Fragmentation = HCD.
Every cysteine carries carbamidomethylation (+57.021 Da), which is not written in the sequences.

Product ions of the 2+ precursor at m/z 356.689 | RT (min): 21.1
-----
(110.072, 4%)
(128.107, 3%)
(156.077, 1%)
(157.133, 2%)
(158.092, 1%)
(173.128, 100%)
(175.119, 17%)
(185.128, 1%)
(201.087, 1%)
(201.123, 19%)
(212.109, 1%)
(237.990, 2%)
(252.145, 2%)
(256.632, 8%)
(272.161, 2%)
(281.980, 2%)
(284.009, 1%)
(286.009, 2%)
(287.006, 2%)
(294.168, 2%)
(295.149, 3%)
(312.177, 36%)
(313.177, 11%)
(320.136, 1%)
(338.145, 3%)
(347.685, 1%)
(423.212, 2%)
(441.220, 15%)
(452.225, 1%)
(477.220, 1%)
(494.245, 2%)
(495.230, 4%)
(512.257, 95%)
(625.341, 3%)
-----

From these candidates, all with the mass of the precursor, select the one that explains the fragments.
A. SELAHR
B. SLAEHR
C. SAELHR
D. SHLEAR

The answer is B.

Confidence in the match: 0.99
Peak identities: H immonium 110.072 | int(LA-28) 157.133 | y1-17 158.092 | a2 173.128 | y1 175.119 | int(LA) 185.128 | int(AE) 201.087 | b2 201.123 | y4^2 256.632 | b3 272.161 | y2-18 294.168 | y2-17 295.149 | y2 312.177 | y5^2 313.177 | int(AEH-18) 320.136 | int(AEH) 338.145 | precursor-18^2 347.685 | y3-18 423.212 | y3 441.220 | y4-18 494.245 | y4-17 495.230 | y4 512.257 | y5 625.341